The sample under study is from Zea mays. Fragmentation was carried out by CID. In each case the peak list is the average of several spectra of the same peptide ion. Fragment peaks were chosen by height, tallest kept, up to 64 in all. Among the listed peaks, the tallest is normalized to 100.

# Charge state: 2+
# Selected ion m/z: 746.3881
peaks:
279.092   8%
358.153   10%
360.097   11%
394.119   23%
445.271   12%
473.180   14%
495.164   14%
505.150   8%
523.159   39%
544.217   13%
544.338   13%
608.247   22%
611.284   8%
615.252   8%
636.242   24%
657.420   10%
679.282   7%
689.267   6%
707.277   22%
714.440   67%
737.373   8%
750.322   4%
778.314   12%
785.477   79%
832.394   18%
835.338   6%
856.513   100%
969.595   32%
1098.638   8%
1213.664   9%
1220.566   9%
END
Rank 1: YDDELAAGLVNAIK
Reliability: 99%
Modifications: none
Assigned peaks: y4 (445.271), y5 (544.338), y6 (657.420), y7 (714.440), y8 (785.477), y9 (856.513), y10 (969.595), y11 (1098.638), y12 (1213.664), b2 (279.092), b3 (394.119), b4 (523.159), b5 (636.242), b6 (707.277), b7 (778.314), b8 (835.338), b4-H2O (505.150), b6-H2O (689.267), a4 (495.164), a5 (608.247), a6 (679.282), a7 (750.322), parent-H2O++ (737.373), int DEL (358.153), int DDE (360.097), int DDEL (473.180)